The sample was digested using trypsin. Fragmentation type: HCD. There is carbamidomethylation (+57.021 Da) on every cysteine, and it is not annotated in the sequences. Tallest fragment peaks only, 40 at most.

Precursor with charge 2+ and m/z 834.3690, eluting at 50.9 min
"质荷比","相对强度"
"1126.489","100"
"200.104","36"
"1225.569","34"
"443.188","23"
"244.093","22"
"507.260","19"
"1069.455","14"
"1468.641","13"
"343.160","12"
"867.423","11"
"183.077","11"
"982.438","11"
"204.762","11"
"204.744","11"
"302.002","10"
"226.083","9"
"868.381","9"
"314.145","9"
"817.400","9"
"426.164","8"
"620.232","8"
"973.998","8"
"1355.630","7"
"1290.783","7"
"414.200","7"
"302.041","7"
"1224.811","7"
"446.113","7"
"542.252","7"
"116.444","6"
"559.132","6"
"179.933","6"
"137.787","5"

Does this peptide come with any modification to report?
The answer is no.

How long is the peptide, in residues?
15 amino acid residues.

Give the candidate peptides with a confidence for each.
AQNEVGSDTCVCTVK
How sure: secure, 99%
Alternative assignments: none

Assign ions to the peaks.
b2-NH3: 183.077
b2: 200.104
int(NE-H2O): 226.083
int(NE): 244.093
b3: 314.145
int(NEV): 343.160
b4-NH3: 426.164
b4: 443.188
y4: 507.260
b5: 542.252
y7: 867.423
y8: 982.438
y9: 1069.455
y10: 1126.489
y11: 1225.569
y13: 1468.641

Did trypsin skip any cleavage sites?
It has none.

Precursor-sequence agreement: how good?
The calculated m/z is 834.3718, so the error is -3.4 ppm.